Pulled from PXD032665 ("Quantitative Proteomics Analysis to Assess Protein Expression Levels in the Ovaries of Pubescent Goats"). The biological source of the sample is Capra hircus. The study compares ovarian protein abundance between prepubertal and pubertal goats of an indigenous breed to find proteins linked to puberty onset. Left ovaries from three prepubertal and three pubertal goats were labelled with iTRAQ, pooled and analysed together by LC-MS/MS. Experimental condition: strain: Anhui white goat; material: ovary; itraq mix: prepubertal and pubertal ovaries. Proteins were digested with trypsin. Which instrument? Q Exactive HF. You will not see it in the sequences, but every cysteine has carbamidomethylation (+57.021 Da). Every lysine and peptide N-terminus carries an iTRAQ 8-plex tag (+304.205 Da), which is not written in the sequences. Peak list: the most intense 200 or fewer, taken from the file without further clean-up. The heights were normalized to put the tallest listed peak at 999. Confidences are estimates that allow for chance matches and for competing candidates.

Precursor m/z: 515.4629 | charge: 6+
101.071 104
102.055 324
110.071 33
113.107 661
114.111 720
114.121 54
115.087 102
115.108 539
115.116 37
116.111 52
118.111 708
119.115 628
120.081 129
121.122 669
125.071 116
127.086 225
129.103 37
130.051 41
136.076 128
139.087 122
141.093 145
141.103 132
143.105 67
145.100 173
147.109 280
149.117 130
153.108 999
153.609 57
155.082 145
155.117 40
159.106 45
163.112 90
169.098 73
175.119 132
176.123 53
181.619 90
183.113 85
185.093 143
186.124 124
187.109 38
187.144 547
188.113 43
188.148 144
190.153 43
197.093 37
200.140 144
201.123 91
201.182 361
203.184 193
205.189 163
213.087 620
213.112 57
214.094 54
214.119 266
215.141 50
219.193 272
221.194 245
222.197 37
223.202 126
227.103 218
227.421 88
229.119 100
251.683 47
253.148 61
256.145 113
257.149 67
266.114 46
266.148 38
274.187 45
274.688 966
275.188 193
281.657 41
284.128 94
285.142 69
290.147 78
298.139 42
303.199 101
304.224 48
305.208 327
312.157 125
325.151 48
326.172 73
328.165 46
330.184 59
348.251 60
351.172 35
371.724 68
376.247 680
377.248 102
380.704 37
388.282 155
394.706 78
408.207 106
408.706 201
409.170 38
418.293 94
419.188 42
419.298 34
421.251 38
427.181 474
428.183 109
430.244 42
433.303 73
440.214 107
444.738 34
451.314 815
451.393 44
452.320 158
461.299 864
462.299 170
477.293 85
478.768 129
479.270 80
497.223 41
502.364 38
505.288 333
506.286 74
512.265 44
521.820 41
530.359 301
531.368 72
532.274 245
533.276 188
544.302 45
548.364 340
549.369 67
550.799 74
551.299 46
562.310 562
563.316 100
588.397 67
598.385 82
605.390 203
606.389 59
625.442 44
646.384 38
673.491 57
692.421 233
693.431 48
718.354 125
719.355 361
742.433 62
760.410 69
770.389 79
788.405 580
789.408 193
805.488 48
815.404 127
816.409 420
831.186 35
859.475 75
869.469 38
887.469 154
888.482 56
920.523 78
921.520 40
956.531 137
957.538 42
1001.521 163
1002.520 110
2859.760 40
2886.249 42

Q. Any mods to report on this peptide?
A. No.

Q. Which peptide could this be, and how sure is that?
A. AEGPEVNVNLPKPDVDLSGPK (confidence 99%)

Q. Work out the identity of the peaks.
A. imm. E at 102.055, reporter ion at 113.107, reporter ion at 114.111, reporter ion at 114.121, reporter ion at 115.108, reporter ion at 115.116, reporter ion at 116.111, reporter ion at 118.111, reporter ion at 119.115, reporter ion at 121.122, y_2 2+ at 274.688, y_2 2+ iso1 at 275.188, y_3 2+ at 303.199, intact tag at 305.208, a_1 at 348.251, b_1 at 376.247, b_1 iso1 at 377.248, internal-PDVD at 427.181, internal-PDVD iso1 at 428.183, y_1-H2O at 433.303, internal-PEVN at 440.214, y_1 at 451.314, y_1 iso1 at 452.320, a_2 at 477.293, b_2 at 505.288, b_2 iso1 at 506.286, y_2-H2O at 530.359, b_3-H2O at 544.302, y_2 at 548.364, y_2 iso1 at 549.369, b_3 at 562.310, b_3 iso1 at 563.316, y_3 at 605.390, y_3 iso1 at 606.389, y_4 at 692.421, y_4 iso1 at 693.431, internal-PKPD at 742.433, a_5 at 760.410, b_5-H2O at 770.389, b_5 at 788.405, b_5 iso1 at 789.408, y_5 at 805.488, a_6 at 859.475, b_6-H2O at 869.469, b_6 at 887.469, y_6 at 920.523, y_6 iso1 at 921.520, internal-PKPDVD at 956.531, internal-PKPDVD iso1 at 957.538, b_7 at 1001.521, b_7 iso1 at 1002.520

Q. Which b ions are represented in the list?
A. b1, b2, b3, b5, b6 and b7.